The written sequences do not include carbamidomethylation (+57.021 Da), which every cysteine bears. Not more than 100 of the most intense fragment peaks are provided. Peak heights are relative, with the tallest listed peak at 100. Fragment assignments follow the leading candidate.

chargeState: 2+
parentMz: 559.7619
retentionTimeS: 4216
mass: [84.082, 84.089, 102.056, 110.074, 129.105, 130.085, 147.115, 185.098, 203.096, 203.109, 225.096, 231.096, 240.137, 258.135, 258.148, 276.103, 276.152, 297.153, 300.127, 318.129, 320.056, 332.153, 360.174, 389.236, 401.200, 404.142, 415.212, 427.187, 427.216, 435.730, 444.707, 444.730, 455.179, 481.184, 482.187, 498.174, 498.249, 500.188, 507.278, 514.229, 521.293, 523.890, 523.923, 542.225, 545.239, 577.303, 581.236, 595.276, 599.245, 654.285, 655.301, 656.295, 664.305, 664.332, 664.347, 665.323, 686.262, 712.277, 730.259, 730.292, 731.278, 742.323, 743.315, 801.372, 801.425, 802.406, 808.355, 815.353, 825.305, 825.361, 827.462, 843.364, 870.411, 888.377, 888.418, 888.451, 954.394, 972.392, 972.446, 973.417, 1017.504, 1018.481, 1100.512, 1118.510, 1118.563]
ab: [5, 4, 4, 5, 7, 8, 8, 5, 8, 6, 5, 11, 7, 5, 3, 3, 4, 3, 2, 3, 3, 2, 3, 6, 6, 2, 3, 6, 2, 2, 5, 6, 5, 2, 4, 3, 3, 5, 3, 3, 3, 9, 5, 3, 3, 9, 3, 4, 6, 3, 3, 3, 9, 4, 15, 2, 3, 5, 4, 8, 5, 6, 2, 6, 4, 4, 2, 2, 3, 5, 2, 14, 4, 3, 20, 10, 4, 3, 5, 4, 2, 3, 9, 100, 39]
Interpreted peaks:
147.115 → y1
276.152 → y2
389.236 → y3
577.303 → y5
664.332 → y6
401.200 → y7^2
888.418 → y8
231.096 → b2
318.129 → b3
542.225 → b5
599.245 → b6
300.127 → b6^2
730.292 → b7
843.364 → b8
972.392 → b9
130.085 → y1-NH3
258.148 → y2-H2O
870.411 → y8-H2O
581.236 → b6-H2O
712.277 → b7-H2O
825.361 → b8-H2O
954.394 → b9-H2O
514.229 → a5
1118.510 → prec
84.082 → immonium K-NH3
102.056 → immonium E
110.074 → immonium H
Top hit: TESHSGMLEK
Chance of being right: 50%
Close rivals: TESHSGMIEK (50%)
Mass alone cannot separate the I and L versions.

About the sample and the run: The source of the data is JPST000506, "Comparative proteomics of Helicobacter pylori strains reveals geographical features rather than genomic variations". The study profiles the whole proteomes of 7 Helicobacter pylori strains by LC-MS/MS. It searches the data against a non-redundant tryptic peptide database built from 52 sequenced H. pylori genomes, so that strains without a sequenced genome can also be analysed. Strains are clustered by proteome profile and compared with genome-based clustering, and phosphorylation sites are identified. Experimental condition: organism: Helicobacter pylori. Protease used: trypsin.